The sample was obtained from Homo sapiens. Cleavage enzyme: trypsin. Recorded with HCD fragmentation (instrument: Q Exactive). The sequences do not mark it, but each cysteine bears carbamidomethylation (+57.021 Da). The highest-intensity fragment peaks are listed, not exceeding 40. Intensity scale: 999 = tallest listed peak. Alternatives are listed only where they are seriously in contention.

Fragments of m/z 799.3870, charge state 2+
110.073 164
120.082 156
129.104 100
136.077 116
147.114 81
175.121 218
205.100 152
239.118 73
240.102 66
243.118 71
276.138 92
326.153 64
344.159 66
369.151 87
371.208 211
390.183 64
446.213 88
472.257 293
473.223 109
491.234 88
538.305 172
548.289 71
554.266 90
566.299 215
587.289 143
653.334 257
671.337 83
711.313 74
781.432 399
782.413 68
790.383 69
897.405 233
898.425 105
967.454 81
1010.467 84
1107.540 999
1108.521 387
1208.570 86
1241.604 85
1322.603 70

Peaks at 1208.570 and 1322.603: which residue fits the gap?
The difference is 114.033, which corresponds to asparagine (N), residue mass 114.043.

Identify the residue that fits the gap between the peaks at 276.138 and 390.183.
Peak-to-peak difference 114.045; matches asparagine (N), residue mass 114.043.

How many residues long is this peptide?
Peptide length = 14 residues.

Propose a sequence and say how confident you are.
FGANTPIVSCNFDR
Assignment confidence: 99%

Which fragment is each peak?
ion	m/z
y9+	1107.54
y7+	897.41
y1+	175.12
imm(F)	120.08
b2+	205.10
b5-H2O+	473.22
b3+	276.14
y9++	554.27
b5+	491.23
y10+	1208.57
y8+	1010.47
y11+	1322.60
precursor-H2O++	790.38
b8-H2O+	782.41
internal GANT	344.16
b4+	390.18

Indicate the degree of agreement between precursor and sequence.
The theoretical value, m/z 799.3750, yields a relative error of +15.0 ppm.

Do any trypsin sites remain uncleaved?
Zero missed sites.

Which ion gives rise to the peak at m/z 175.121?
m/z 175.121 is y1+: the last residue (R), charge 1+.

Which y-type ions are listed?
y1, y7, y8, y9, y10 and y11.